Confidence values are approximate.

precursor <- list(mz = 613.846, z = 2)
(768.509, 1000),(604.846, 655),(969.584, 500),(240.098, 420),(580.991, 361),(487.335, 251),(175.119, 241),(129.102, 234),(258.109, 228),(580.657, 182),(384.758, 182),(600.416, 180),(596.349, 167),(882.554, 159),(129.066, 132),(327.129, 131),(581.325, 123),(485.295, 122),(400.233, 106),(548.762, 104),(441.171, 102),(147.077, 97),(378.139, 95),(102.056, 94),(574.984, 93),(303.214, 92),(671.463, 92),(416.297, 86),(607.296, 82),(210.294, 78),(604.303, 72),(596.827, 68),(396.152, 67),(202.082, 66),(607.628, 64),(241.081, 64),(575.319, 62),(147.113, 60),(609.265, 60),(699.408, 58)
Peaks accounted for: a1 102.056 | y1 175.119 | internal-SN 202.082 | b2-H2O 240.098 | b2-NH3 241.081 | b2 258.109 | y2 303.214 | b3-H2O 327.129 | y7(2+) 384.758 | y3 416.297 | b4-H2O 441.171 | y9(2+) 485.295 | y4 487.335 | y5 600.416 | precursor-H2O(2+) 604.846 | b6-H2O 609.265 | y6 671.463 | y7 768.509 | y8 882.554 | y9 969.584
Possible sequences:
1. EQSNPALAIKR [0.99]
PTMs: none
Monoisotopic mass: 1225.6779 Da
Cleavages seen: 9 of 10
Residues whose order the peaks leave open: E1-Q2

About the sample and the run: Sampled organism(s): Homo sapiens. Sample details: material: cultured breast cancer cells. Cleaved with trypsin. Spectra were acquired by HCD fragmentation.